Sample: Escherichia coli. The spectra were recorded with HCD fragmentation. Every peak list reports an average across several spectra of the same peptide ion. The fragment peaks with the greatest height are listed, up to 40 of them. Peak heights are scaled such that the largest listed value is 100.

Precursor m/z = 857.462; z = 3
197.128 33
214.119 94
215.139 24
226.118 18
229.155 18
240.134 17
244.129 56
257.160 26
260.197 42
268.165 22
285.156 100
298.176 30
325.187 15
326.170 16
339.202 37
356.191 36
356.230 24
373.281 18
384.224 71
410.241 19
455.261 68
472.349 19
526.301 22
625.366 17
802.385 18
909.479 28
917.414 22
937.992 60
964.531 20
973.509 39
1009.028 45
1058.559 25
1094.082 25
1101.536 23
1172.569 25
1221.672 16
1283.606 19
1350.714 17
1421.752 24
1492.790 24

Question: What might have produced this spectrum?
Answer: AAAAVAVAAGPVEAAEEKTEFDVILK, very strong

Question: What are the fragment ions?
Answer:
- internal PV, 197.128
- b3, 214.119
- internal AGP, 226.118
- a4, 257.160
- y2, 260.197
- b4, 285.156
- internal AGPV, 325.187
- internal PVE, 326.170
- a5, 356.230
- y3, 373.281
- b5, 384.224
- b6, 455.261
- y4, 472.349
- b8, 625.366
- y16²⁺, 909.479
- y17²⁺, 937.992
- y8, 964.531
- y18²⁺, 973.509
- y19²⁺, 1009.028
- y20²⁺, 1058.559
- y21²⁺, 1094.082
- y10, 1221.672
- y11, 1350.714
- y12, 1421.752
- y13, 1492.790

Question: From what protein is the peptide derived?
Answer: Large ribosomal subunit protein bL12 (rplL, P0A7K2), residues 35 to 60.

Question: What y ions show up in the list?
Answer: y2, y3, y4, y8, y10, y11, y12, y13, y16, y17, y18, y19, y20 and y21.

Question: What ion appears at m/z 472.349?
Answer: For m/z 472.349, the assignment is y4: the last 4 residues (VILK), charge 1+.